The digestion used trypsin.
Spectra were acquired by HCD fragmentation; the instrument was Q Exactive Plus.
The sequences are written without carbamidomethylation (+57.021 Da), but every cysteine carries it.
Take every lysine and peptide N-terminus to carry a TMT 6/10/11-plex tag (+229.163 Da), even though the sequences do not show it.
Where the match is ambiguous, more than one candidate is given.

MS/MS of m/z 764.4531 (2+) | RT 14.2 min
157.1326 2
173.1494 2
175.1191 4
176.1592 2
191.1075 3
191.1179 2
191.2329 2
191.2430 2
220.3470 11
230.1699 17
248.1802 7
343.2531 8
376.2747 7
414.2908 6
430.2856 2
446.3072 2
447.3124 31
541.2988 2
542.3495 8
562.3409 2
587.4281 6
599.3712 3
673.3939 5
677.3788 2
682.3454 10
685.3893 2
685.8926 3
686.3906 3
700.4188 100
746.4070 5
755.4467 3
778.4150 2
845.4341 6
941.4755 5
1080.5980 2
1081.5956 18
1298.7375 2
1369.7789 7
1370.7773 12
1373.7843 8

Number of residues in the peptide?
7 residues in total.

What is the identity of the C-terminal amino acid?
Lysine [K].

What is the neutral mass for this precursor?
1526.892 Da; that is (m/z − 1.00728) times 2.

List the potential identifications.
KYSEDAK, 0.99

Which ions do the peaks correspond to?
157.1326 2 ?
173.1494 2 ?
175.1191 4 ?
176.1592 2 ?
191.1075 3 ?
191.1179 2 ?
191.2329 2 ?
191.2430 2 ?
220.3470 11 ?
230.1699 17 whole tag
248.1802 7 ?
343.2531 8 ?
376.2747 7 y1
414.2908 6 ?
430.2856 2 y2-NH3
446.3072 2 ?
447.3124 31 y2
541.2988 2 b5++
542.3495 8 ?
562.3409 2 y3
587.4281 6 b1
599.3712 3 ?
673.3939 5 ?
677.3788 2 ?
682.3454 10 ?
685.3893 2 ?
685.8926 3 ?
686.3906 3 ?
700.4188 100 ?
746.4070 5 ?
755.4467 3 precursor-H2O++
778.4150 2 y5
845.4341 6 ?
941.4755 5 y6
1080.5980 2 ?
1081.5956 18 b5
1298.7375 2 ?
1369.7789 7 ?
1370.7773 12 ?
1373.7843 8 ?

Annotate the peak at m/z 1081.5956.
That's b5 at m/z 1081.5956, in other words the first 5 residues (KYSED), charge 1+.